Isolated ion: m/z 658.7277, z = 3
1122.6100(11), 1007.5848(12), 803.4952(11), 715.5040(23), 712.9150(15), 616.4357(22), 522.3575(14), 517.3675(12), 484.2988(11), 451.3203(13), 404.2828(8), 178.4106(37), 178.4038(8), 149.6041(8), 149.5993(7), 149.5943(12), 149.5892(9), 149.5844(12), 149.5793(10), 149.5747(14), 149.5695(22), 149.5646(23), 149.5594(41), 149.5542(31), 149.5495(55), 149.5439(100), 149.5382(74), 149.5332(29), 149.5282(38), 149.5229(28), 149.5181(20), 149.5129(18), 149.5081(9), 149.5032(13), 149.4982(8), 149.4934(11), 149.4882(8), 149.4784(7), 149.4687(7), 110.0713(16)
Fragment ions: 451.3203 (y1+), 522.3575 (y2+), 803.4952 (y5+), 1007.5848 (y7+), 1122.6100 (y8+), 404.2828 (b1+), 517.3675 (b2+), 616.4357 (b3+), 715.5040 (b4+), 484.2988 (b6++), 110.0713 (immonium H)
Putative peptide: (tmtpro)-VLVVHDGFE(-h2o)GLAK(tmtpro)
Est. probability: 85%
Mods: a TMTpro tag on the N-terminus, dehydration on E9 and a TMTpro tag on K13 | Molecular formula: C80[13C]14H150N18[15N]4O23 | Monoisotopic mass: 1973.1595 Da | Precursor mass error: +0.9 ppm | Protein: ATP-dependent 6-phosphofructokinase, muscle type (PFKM, P08237) | Measured neutral mass: 1973.161 Da | Order taken from the database: G7-F8, E9-L11

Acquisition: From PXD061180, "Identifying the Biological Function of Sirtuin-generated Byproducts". Biological source: Homo sapiens. Recorded for this sample: strain: HCT116; material: cell lysate; extract: soluble fraction after 48-58 °C heat gradient; multiplexed treatments: water control, O-acetyl-ADP-ribose, ADP-ribose, nicotinamide, NAD, AMP (1 mM each). Cleaved with trypsin. Tandem mass spectra were obtained on Orbitrap Fusion Lumos by means of HCD fragmentation.